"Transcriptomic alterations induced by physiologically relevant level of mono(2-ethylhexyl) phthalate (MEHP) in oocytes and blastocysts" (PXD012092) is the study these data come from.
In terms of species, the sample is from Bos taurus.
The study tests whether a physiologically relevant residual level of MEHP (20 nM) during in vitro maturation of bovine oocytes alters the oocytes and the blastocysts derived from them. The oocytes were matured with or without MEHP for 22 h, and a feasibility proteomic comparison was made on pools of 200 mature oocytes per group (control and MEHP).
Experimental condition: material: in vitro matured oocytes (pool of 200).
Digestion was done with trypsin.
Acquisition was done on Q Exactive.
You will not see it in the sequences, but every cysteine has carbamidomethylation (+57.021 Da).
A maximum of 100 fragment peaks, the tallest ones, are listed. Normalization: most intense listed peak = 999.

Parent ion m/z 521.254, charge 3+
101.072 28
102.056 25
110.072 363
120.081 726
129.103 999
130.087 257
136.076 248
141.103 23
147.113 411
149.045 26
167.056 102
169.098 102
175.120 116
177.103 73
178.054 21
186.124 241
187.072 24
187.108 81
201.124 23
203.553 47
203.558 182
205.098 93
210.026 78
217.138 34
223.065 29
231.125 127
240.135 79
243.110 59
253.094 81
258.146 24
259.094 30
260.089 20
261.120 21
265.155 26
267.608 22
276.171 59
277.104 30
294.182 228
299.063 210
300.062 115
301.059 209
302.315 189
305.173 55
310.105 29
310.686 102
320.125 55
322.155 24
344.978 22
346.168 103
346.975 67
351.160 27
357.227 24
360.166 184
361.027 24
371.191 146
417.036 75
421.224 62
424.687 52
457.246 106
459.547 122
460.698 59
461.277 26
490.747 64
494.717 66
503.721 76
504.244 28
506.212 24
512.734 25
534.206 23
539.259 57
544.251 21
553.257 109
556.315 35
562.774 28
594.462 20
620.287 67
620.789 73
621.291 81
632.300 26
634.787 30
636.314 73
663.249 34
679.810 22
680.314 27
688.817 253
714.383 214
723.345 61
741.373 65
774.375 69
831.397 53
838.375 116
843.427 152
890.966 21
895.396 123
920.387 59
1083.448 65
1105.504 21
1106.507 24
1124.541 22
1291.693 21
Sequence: GKHDGSHEGTVYFK
Confidence: 99%
PTMs: none
Molecular formula: C69H100N20O22
Species: Bos taurus
Peak identities:
- 102.06: E immonium
- 110.07: H immonium
- 120.08: F immonium
- 129.10: y1-18
- 130.09: y1-17
- 136.08: Y immonium
- 147.11: y1
- 169.10: b2-17
- 186.12: b2
- 187.07: internal EG
- 201.12: internal TV
- 240.14: internal GTV-18
- 253.09: internal HD
- 258.15: internal GTV
- 260.09: internal DGS
- 276.17: y2-18
- 294.18: y2
- 305.17: b3-18
- 351.16: b7-18^2+
- 360.17: b7^2+
- 424.69: b8^2+
- 457.25: y3
- 459.55: y12^3+
- 490.75: y8^2+
- 494.72: b10-18^2+
- 503.72: b10^2+
- 544.25: b11-18^2+
- 553.26: b11^2+
- 556.32: y4
- 562.77: y10^2+
- 620.29: y11^2+
- 620.79: y11^2+ M+1
- 621.29: y11^2+ M+2
- 634.79: b12^2+
- 679.81: y12-18^2+
- 680.31: y12-18^2+ M+1
- 688.82: y12^2+
- 714.38: y6
- 843.43: y7
- 1105.50: b11
- 1106.51: b11 M+1
- 1124.54: y10